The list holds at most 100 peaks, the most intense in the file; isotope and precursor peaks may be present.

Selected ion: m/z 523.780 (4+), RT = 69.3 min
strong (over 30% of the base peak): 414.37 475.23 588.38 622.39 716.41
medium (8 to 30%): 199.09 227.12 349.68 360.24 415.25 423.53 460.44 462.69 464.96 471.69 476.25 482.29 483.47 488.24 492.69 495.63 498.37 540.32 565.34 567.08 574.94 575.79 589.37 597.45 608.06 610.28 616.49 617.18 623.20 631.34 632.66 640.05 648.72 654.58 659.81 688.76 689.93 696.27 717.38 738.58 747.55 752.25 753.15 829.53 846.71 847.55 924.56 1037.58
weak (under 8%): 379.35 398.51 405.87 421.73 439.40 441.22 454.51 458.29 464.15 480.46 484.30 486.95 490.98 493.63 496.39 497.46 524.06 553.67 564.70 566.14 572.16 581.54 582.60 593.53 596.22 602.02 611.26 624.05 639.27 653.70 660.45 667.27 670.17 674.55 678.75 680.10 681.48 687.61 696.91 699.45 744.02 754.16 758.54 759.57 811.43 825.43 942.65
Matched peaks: nothing assigned
Peptide call: no peptide assigned
Precursor neutral mass: 2091.091 Da

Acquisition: Species listed for the study: Mus musculus and Rattus norvegicus. Experimental condition: material: brain membrane fraction; genotype: HA-NLGN1 knock-in; treatment: affinity purification with anti-HA-NLGN1; method: Orbitrap Elite, CID top10. The proteins had been digested by trypsin. Fragments were measured at unit resolution, so match them within 0.5 m/z.